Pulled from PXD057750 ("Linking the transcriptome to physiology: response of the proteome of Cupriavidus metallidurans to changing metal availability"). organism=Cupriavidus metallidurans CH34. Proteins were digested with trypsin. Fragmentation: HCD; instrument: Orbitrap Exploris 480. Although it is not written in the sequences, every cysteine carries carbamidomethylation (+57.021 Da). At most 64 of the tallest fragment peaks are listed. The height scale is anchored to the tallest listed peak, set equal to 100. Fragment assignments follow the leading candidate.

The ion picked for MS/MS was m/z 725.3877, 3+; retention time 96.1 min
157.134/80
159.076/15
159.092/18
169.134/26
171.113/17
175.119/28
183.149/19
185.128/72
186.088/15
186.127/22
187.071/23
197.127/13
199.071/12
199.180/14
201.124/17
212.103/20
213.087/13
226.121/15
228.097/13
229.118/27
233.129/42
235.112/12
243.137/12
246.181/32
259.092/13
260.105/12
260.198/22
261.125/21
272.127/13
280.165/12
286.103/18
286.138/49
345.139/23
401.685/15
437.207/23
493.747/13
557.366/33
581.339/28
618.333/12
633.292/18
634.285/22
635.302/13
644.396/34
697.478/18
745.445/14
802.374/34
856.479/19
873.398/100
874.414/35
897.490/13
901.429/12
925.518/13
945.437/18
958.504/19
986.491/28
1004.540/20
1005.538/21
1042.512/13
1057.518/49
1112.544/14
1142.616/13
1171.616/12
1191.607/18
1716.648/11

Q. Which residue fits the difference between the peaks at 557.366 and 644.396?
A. The spacing of 87.030 matches serine (S), whose residue mass is 87.032.

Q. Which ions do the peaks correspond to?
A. 260.198: y2 +IK; 557.366: y5 +PSL; 644.396: y6 +S; 745.445: y7 +T; 1004.540: y9 +MQ; 802.374: b8; 401.685: b8^2; 873.398: b9 +A; 437.207: b9^2; 986.491: b10 +I; 493.747: b10^2; 1057.518: b11 +A; 901.429: b18^2; 856.479: y8-NH3; 1171.616: y11-NH3; 1005.538: b20-H2O^2; 286.138: TSP internal; 345.139: SEAG internal

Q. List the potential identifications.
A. TRAESEAGAIALMQTSPSLIK
Certainty: firm
Next best: none